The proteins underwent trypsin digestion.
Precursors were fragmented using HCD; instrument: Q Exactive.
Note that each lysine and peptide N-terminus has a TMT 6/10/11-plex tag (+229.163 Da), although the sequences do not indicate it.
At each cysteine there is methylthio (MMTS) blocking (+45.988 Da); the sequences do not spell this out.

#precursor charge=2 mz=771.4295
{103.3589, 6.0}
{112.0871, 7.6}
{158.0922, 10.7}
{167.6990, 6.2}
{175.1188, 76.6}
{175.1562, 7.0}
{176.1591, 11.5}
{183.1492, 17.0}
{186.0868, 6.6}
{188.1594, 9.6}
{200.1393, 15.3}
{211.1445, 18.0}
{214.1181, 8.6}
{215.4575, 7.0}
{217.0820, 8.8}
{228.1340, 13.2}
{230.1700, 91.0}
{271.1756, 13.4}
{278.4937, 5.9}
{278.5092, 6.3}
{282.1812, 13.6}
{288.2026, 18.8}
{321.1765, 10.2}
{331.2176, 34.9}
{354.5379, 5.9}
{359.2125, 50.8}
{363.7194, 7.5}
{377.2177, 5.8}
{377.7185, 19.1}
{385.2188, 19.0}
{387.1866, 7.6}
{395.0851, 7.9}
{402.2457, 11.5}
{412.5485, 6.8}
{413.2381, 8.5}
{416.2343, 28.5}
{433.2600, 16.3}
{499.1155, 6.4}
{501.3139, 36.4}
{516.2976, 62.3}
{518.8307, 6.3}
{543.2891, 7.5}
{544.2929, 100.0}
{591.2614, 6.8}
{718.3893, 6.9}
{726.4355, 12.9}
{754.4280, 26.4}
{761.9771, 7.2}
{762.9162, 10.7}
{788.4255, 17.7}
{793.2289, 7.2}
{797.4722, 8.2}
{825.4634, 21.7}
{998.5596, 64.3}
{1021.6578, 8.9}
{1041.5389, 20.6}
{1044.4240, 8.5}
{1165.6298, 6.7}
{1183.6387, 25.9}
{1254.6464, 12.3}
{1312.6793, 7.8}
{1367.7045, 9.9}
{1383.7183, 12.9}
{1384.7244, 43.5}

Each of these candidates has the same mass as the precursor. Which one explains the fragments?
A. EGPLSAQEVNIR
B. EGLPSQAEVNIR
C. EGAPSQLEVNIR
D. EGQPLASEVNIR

D. The b and y ions that match come to 9 for A, 9 for B, 9 for C and 14 for D.

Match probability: 99%
Assignments: immonium R-NH3 (112.0871) | y1-NH3 (158.0922) | y1 (175.1188) | int PL-CO (183.1492) | int GQ (186.0868) | int NI-CO (200.1393) | int PL (211.1445) | int VN (214.1181) | int SE (217.0820) | int NI (228.1340) | whole tag (230.1700) | y2-NH3 (271.1756) | int PLA (282.1812) | y2 (288.2026) | a1 (331.2176) | b1 (359.2125) | y3-NH3 (385.2188) | int ASEV (387.1866) | y3 (402.2457) | b2 (416.2343) | y4 (501.3139) | a3 (516.2976) | b3 (544.2929) | a5 (726.4355) | b5 (754.4280) | precursor-NH3^2 (762.9162) | y7 (788.4255) | a6 (797.4722) | b6 (825.4634) | y9 (998.5596) | b8 (1041.5389) | y11-H2O (1165.6298) | y11 (1183.6387) | b10 (1254.6464)